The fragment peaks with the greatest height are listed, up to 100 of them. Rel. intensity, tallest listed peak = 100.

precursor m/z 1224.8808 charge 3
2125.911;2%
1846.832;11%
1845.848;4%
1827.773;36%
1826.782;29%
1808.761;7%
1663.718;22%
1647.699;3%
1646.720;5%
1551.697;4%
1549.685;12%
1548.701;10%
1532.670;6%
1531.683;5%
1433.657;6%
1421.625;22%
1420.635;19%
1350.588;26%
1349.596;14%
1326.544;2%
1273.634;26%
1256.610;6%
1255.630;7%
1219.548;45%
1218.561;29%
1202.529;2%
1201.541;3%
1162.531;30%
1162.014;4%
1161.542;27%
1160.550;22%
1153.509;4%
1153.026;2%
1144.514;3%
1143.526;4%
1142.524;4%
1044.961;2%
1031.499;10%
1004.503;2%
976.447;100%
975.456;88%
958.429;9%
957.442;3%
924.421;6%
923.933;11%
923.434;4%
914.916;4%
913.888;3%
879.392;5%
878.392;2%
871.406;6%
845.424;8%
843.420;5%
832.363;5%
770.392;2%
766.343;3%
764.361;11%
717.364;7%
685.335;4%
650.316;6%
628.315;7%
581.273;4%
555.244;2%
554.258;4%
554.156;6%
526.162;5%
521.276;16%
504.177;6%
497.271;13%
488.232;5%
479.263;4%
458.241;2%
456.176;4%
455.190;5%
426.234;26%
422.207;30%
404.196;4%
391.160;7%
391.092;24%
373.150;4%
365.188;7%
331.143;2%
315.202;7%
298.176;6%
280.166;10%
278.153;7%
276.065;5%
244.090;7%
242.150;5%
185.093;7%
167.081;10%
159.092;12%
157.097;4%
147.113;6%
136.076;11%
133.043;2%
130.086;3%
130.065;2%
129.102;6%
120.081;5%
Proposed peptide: ENFIGRQWEIC[Carbamidomethyl]DDYPSLQ[Deamidated]AMGWPNNEVGSMK (confidence 70%); alternatively ENFIGRQWEIC[Carbamidomethyl]DDYPSLQAMGWPNNEVGSMK at M+1 (confidence 15%)
Protein's organism: Bos taurus; Observed mass: 3671.621 Da
Peak assignments for the leading candidate: F immonium (120.081); y1-H2O (129.102); y1-NH3 (130.086); C(cam) immonium (133.043); Y immonium (136.076); y1 (147.113); int. VG (157.097); W immonium (159.092); int. PS-H2O (167.081); int. PS (185.093); b2 (244.090); int. C[Carbamidomethyl]D (276.065); y2 (278.153); int. PSL-H2O (280.166); int. PSL (298.176); y3 (365.188); b3-H2O (373.150); int. C[Carbamidomethyl]DD (391.092); b3 (391.160); y4-H2O (404.196); y4 (422.207); int. PNNE (455.190); y9++ (488.232); int. IC[Carbamidomethyl]DD (504.177); y5 (521.276); int. C[Carbamidomethyl]DDY (554.156); int. PNNEV (554.258); y10++ (581.273); b10-H2O++ (628.315); y6 (650.316); b6 (717.364); y7 (764.361); b12-NH3++ (766.343); b13++ (832.363); b7 (845.424); y8 (878.392); b14++ (913.888); y17-H2O++ (914.916); y17++ (923.933); y9-H2O (957.442); y9-NH3 (958.429); y9 (975.456); b8 (1031.499); b9-H2O (1142.524); b9-NH3 (1143.526); y10-NH3 (1144.514); b19-H2O++ (1153.509); b9 (1160.550); y10 (1161.542); b19++ (1162.531); y11-NH3 (1201.541); y11 (1218.561); b10-H2O (1255.630); b10-NH3 (1256.610); b10 (1273.634); y12 (1349.596); y13 (1420.635); b11 (1433.657); b12-NH3 (1531.683); y14-NH3 (1532.670); b12 (1548.701); y14 (1549.685); b13 (1663.718); b14-H2O (1808.761); b14 (1826.782); b14 M+1 (1827.773); y17 (1846.832)

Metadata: The sample was prepared from Bos taurus. Laser capture microdissection of three cortical regions; soluble and insoluble fractions prepared; reduction, alkylation, Lys-C/trypsin digestion; LC-MS/MS on Q Exactive Plus. Cleavage enzyme: trypsin. These are HCD spectra acquired on Q Exactive Plus.